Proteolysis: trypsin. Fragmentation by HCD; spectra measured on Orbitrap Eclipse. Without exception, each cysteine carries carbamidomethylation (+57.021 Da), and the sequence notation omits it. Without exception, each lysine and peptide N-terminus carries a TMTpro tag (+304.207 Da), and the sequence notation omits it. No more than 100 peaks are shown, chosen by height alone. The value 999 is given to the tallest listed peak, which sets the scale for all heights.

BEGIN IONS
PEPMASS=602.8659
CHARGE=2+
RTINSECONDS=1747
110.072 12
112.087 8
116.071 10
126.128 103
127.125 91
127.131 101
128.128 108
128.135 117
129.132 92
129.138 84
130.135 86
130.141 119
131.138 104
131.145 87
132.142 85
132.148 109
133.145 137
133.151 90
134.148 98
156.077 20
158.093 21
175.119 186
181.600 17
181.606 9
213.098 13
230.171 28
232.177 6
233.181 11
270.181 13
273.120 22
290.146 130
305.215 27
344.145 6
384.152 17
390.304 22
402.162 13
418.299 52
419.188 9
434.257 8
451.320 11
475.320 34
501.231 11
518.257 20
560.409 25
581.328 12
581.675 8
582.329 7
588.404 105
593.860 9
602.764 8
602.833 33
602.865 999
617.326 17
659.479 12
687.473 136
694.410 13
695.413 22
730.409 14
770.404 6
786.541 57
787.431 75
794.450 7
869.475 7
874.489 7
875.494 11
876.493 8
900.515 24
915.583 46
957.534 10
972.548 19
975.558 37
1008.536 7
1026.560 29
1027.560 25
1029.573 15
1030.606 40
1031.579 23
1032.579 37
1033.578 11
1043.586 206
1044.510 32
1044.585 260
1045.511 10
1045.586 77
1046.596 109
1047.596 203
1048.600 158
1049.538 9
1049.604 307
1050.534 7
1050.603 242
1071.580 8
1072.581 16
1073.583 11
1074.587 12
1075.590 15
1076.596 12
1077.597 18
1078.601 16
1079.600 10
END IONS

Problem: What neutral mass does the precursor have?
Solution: By the relation M = (m/z − 1.00728) × 2, M is 1203.717 Da.

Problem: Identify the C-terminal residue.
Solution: R (arginine).

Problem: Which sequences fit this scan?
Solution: LGLVVEDR
Confidence: 99%

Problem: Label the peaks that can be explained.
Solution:
  112.09 immonium R-NH3
  126.13 reporter
  127.13 reporter
  127.13 reporter
  128.13 reporter
  128.14 reporter
  129.13 reporter
  129.14 reporter
  130.14 reporter
  130.14 reporter
  131.14 reporter
  131.15 reporter
  132.14 reporter
  132.15 reporter
  133.15 reporter
  133.15 reporter
  134.15 reporter
  158.09 y1-NH3
  175.12 y1
  270.18 internal-GLV
  273.12 y2-NH3
  290.15 y2
  305.22 cleaved tag
  344.15 internal-VED
  390.30 a1
  402.16 y3-NH3
  418.30 b1
  419.19 y3
  475.32 b2
  501.23 y4-NH3
  518.26 y4
  560.41 a3
  588.40 b3
  593.86 parent-H2O++
  602.87 parent++
  617.33 y5
  659.48 a4
  687.47 b4
  730.41 y6
  770.40 y7-NH3
  786.54 b5
  787.43 y7
  915.58 b6
  1030.61 b7

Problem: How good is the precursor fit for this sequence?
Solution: m/z (calc) = 602.8647; error = +2.0 ppm.